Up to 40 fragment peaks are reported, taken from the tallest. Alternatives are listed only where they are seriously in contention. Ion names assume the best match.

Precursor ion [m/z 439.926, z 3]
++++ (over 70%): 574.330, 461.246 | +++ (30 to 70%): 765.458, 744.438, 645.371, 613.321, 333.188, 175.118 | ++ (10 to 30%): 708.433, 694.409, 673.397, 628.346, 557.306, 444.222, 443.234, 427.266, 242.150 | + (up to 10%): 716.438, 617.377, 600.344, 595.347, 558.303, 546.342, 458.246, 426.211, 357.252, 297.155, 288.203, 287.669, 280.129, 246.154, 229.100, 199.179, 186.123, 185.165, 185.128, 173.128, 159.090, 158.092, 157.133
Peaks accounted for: 158.09 y1-NH3 | 175.12 y1 | 186.12 b1 | 242.15 internal QL | 246.15 y2 | 287.67 b4 2+ | 297.16 b2-NH3 | 333.19 y3 | 427.27 b3 | 443.23 y4-H2O | 444.22 y4-NH3 | 461.25 y4 | 546.34 a4 | 557.31 b4-NH3 | 574.33 b4 | 617.38 a5 | 628.35 b5-NH3 | 645.37 b5 | 673.40 y6 | 716.44 a6 | 744.44 b6
Interpretation: [+57.0215]-KQLFAVLQSAR - 70%
Measured neutral mass: 1316.756 Da

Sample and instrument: The sample was sourced from Arabidopsis thaliana. enzyme=trypsin.